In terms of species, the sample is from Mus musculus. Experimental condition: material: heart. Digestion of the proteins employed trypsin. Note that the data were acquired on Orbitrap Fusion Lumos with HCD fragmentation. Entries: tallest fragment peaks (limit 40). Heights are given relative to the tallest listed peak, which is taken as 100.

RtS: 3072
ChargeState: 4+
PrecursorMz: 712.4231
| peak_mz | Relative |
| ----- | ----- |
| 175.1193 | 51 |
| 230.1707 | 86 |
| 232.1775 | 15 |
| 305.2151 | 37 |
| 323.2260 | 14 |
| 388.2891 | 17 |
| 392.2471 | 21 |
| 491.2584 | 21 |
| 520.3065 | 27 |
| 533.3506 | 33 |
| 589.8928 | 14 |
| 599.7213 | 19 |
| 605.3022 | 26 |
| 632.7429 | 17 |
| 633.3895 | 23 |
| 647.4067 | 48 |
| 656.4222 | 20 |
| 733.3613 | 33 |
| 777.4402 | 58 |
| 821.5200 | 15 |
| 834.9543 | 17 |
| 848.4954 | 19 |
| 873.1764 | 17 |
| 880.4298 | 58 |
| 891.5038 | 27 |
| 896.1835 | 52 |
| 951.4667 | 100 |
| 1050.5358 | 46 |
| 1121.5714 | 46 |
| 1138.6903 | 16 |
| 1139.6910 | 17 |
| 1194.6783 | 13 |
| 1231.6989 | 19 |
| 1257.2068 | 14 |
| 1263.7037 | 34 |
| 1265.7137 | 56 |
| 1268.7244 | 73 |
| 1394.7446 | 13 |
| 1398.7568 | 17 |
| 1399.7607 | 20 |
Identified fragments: y1 +R (175.1193), y4 +SQT (491.2584), y5 +N (605.3022), y6 +Q (733.3613), y7 +F (880.4298), y8 +A (951.4667), y9 +V (1050.5358), y10 +A (1121.5714), y11(2+) +K(+304.21) (777.4402), y12(2+) +D (834.9543), y13(2+) +I (891.5038), b1 +(+304.21)-S (392.2471), b2 +Q (520.3065), b3 +L (633.3895), b4(2+) +K(+304.21) (533.3506), b5(2+) +I (589.8928), b6(2+) +D (647.4067), b8(3+) +K(+304.21)A (599.7213), b9(3+) +V (632.7429), b10(3+) +A (656.4222), cleaved tag (305.2151)
Interpretation: (+304.21)-SQLK(+304.21)IDK(+304.21)AVAFQNSQTR - confident, 99%
Formula: C107[13C]21H215N29[15N]6O36
Theoretical neutral mass: 2845.6596 Da
Precursor error: +1.3 ppm
Matched intensity: 58%
Bond coverage: 14 of 16
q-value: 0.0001
Species: Mus musculus